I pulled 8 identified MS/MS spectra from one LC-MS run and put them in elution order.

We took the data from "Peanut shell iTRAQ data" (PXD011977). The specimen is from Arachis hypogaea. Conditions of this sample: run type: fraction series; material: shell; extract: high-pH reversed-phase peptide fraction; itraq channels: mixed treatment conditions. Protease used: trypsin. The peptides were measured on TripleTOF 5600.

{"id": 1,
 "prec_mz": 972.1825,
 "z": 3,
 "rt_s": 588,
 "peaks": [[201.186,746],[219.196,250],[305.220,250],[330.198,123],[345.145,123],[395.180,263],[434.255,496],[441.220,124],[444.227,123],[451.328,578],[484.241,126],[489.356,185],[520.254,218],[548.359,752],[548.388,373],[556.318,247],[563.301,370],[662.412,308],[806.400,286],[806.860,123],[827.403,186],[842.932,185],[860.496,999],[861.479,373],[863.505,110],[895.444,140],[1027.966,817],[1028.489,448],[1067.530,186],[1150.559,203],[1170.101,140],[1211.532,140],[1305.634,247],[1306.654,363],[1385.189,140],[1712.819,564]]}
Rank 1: [iTRAQ8plex]-EEYTTRPATEETINDPTNPK[iTRAQ8plex], probability 90%
Modified residues: an iTRAQ 8-plex tag on the N-terminus and an iTRAQ 8-plex tag on K20; Mass error: +15.1 ppm; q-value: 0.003; Residues whose order the peaks leave open: Y3-T4, T5-E11, I13-T17, N18-K20
Matched peaks: y3 = 662.41, b1 = 434.26, b2 = 563.30, b4 = 827.40, b11^2 = 806.40, b12 = 1712.82, b6-NH3 = 1067.53

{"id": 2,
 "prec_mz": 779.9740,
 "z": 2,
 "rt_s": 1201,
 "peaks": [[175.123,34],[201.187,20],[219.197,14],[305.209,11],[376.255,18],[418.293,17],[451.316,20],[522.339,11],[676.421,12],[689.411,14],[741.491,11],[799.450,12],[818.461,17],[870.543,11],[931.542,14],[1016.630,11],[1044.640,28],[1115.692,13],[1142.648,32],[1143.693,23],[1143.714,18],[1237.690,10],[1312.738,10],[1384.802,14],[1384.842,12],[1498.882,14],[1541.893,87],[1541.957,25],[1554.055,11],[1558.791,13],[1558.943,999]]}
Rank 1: [iTRAQ8plex]-IRDEILVIQR, probability 90%
Modified residues: an iTRAQ 8-plex tag on the N-terminus; Mass error: -11.2 ppm; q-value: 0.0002; From protein: Uncharacterized protein (Ahy_B03g062802, A0A444ZVR5); Residues whose order the peaks leave open: R2-D3, I8-Q9
Matched peaks: y6 = 741.49, y7 = 870.54, b1 = 418.29, b3 = 689.41, b4 = 818.46, b5 = 931.54, b6 = 1044.64, b7 = 1143.71, b9 = 1384.84, a6 = 1016.63, a7 = 1115.69, p = 1558.94, intact tag = 305.21

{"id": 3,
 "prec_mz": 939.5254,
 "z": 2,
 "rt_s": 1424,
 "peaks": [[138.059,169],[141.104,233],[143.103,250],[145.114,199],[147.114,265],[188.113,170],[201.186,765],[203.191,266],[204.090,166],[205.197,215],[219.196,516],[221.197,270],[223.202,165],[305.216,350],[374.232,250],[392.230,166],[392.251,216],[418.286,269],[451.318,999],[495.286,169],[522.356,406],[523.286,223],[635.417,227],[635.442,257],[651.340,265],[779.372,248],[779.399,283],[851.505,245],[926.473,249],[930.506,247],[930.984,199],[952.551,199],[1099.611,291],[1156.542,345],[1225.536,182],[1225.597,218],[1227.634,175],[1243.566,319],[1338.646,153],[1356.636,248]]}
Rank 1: [iTRAQ8plex]-SMQQFTESLAK[iTRAQ8plex], probability 99%
Modified residues: an iTRAQ 8-plex tag on the N-terminus and an iTRAQ 8-plex tag on K11; Mass error: +9.8 ppm; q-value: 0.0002; Residues whose order the peaks leave open: none
Matched peaks: y1 = 451.32, y2 = 522.36, y3 = 635.44, y5 = 851.51, y6 = 952.55, y7 = 1099.61, b1 = 392.25, b2 = 523.29, b3 = 651.34, b4 = 779.40, b5 = 926.47, b7 = 1156.54, b8-H2O = 1225.60, b9-H2O = 1338.65, a2 = 495.29, p-H2O^2 = 930.51, p-NH3^2 = 930.98

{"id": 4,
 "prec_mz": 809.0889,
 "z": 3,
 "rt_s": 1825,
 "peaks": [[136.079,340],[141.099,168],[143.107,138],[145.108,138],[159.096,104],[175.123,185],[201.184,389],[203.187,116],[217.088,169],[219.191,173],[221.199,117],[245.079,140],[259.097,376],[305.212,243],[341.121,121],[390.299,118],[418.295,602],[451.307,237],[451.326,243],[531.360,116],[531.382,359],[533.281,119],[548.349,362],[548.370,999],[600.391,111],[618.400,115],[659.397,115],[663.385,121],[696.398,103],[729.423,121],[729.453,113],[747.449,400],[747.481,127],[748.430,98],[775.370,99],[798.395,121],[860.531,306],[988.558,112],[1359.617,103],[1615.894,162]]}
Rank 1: [iTRAQ8plex]-LLSELQSEDENDAEPK[iTRAQ8plex], probability 90%
Modified residues: an iTRAQ 8-plex tag on the N-terminus and an iTRAQ 8-plex tag on K16; Mass error: -1.3 ppm; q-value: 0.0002; Residues whose order the peaks leave open: S3-E4, Q6-E14
Matched peaks: y1 = 451.33, y2 = 548.37, b1 = 418.30, b2 = 531.38, b4 = 747.45, b5 = 860.53, y3-H2O = 659.40, b3-H2O = 600.39, b4-H2O = 729.45, a1 = 390.30, intact tag = 305.21

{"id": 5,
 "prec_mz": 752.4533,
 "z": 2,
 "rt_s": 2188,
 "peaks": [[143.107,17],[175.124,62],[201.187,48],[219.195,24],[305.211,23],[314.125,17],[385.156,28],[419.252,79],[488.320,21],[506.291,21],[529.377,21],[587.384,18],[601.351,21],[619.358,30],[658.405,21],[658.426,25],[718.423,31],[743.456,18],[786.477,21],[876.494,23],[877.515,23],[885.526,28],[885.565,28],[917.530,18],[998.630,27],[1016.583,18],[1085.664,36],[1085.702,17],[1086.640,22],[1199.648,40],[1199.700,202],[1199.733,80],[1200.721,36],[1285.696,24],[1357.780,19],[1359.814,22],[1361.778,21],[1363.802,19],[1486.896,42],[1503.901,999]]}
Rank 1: [iTRAQ8plex]-NSLVQAVSLLR, probability 99%
Modified residues: an iTRAQ 8-plex tag on the N-terminus; Mass error: -11.1 ppm; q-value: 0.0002; From protein: Protein TIC110 (Ahy_A07g032664, A0A445C7A4); Residues whose order the peaks leave open: S8-R11
Matched peaks: y4 = 488.32, y5 = 587.38, y6 = 658.43, y7 = 786.48, y8 = 885.57, y9 = 998.63, y10 = 1085.66, b1 = 419.25, b2 = 506.29, b6 = 917.53, b3-H2O = 601.35, b9-NH3 = 1199.70, p-H2O^2 = 743.46, p = 1503.90, intact tag = 305.21

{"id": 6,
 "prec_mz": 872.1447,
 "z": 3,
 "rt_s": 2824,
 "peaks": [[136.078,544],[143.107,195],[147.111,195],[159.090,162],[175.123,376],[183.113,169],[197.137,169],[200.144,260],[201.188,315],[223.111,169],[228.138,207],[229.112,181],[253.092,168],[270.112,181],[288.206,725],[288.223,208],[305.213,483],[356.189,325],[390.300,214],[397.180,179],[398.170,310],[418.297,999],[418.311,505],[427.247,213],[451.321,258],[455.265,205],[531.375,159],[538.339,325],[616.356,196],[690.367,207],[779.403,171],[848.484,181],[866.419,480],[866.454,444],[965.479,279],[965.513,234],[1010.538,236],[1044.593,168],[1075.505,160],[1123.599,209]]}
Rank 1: [iTRAQ8plex]-IPMTTPVFTQAIDDELSK[iTRAQ8plex], probability 90%
Modified residues: an iTRAQ 8-plex tag on the N-terminus and an iTRAQ 8-plex tag on K18; Mass error: -2.4 ppm; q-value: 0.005; Residues whose order the peaks leave open: P2-T5, P6-V7, F8-A11, D13-S17
Matched peaks: y1 = 451.32, y6 = 1010.54, y7 = 1123.60, b1 = 418.30, b5 = 848.48, b7 = 1044.59, a1 = 390.30, p-NH3^3 = 866.45, intact tag = 305.21

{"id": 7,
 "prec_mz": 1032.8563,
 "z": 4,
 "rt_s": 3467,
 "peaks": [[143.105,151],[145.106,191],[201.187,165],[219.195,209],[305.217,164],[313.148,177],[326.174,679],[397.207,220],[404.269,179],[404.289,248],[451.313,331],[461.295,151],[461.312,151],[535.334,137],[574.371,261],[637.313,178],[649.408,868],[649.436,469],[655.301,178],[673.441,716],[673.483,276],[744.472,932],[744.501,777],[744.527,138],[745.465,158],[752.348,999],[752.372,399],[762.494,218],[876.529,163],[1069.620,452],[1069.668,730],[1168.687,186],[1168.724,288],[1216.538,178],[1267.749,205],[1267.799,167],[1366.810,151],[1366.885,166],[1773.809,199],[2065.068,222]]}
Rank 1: [iTRAQ8plex]-VGLVAPIDVVVPPGNTGLDPSQTSFFQVLNIPTK[iTRAQ8plex], probability 90%
Modified residues: an iTRAQ 8-plex tag on the N-terminus and an iTRAQ 8-plex tag on K34; Mass error: +20.1 ppm; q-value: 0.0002; Residues whose order the peaks leave open: L3-A5, P6-D8, P12-L29, P32-T33
Matched peaks: y1 = 451.31, y3 = 649.41, y4 = 762.49, y5 = 876.53, b1 = 404.29, b2 = 461.30, b5 = 744.50, b8 = 1069.67, b9 = 1168.72, b10 = 1267.80, b11 = 1366.89, y2-NH3 = 535.33, y4-NH3 = 745.47, internal PID = 326.17, internal APID = 397.21

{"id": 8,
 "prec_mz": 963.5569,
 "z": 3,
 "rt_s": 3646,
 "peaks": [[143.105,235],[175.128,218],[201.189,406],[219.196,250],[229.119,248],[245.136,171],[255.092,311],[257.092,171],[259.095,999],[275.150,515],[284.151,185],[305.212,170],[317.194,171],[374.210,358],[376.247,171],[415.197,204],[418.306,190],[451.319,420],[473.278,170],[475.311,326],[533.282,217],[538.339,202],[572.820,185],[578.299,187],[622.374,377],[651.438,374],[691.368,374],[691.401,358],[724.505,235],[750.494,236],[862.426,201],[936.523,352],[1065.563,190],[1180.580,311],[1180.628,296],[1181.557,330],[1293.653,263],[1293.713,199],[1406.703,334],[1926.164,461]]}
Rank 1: [iTRAQ8plex]-GIFWQEDIIPFFQNVVLSK[iTRAQ8plex], probability 99%
Modified residues: an iTRAQ 8-plex tag on the N-terminus and an iTRAQ 8-plex tag on K19; Mass error: +13.5 ppm; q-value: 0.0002; From protein: UDP-arabinopyranose mutase (Ahy_A04g017468, A0A445DB36); Residues whose order the peaks leave open: G1-I2, W4-Q5, I9-V15
Matched peaks: y1 = 451.32, y2 = 538.34, y3 = 651.44, y4 = 750.49, b2 = 475.31, b3 = 622.37, b5 = 936.52, b6 = 1065.56, b7 = 1180.58, b8 = 1293.65